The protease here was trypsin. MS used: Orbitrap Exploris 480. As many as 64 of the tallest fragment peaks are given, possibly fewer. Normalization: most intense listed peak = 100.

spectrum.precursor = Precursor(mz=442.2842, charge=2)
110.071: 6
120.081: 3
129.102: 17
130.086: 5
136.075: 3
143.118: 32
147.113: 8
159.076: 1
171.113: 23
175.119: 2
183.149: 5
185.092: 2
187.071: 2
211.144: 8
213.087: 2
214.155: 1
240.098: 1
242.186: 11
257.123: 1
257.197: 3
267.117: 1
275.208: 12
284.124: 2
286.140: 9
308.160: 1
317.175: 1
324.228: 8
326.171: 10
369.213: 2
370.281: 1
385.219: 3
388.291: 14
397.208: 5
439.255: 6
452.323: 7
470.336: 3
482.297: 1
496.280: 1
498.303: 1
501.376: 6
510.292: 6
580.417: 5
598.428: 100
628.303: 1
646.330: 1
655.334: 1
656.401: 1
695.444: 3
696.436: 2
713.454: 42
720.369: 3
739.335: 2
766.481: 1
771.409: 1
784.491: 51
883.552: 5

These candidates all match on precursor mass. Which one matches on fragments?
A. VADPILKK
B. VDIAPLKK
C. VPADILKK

A, namely VADPILKK.

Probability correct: 99%
Ion assignments: 129.102: y1-H2O, 130.086: y1-NH3, 143.118: a2, 147.113: y1, 159.076: AD-CO internal, 171.113: b2, 183.149: PI-CO internal, 185.092: DP-CO internal, 187.071: AD internal, 211.144: PI internal, 213.087: DP internal, 242.186: LK internal, 257.197: y2-H2O, 275.208: y2, 284.124: ADP internal, 286.140: b3, 324.228: PIL internal, 326.171: DPI internal, 370.281: y3-H2O, 388.291: y3, 397.208: ADPI internal, 439.255: DPIL internal, 452.323: PILK internal, 496.280: b5, 501.376: y4, 598.428: y5, 695.444: y6-H2O, 713.454: y6, 766.481: y7-H2O, 784.491: y7